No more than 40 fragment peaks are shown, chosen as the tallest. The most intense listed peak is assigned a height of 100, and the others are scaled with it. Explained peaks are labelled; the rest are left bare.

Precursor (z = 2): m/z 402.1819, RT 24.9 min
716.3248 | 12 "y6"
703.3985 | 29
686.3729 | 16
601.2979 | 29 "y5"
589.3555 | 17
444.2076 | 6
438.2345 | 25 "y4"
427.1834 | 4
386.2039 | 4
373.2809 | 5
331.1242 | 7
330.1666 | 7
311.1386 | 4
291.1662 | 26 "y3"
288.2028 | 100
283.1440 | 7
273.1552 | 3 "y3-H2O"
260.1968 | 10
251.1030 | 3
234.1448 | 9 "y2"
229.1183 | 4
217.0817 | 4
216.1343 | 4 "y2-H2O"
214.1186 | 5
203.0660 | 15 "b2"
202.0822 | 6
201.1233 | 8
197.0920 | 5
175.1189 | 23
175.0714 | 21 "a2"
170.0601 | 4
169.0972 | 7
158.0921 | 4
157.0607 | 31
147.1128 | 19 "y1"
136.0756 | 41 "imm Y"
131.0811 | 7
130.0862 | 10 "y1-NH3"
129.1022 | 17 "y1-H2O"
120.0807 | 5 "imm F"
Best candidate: SDYFGSK
How sure: secure
Runners-up: none close
Modified residues: none
Calculated monoisotopic mass: 802.3497 Da
Explained intensity: 42%
Protein match: trypsin (cfd, A0A8C4IE20)
Location: 183-189
Residues the ladder does not order: none

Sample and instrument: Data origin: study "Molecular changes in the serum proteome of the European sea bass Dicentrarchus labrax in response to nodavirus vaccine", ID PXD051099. Organism of origin: Dicentrarchus labrax. Sample conditions: material: blood serum. Proteins were cut into peptides with trypsin. What were the spectra measured on? Orbitrap Exploris 480.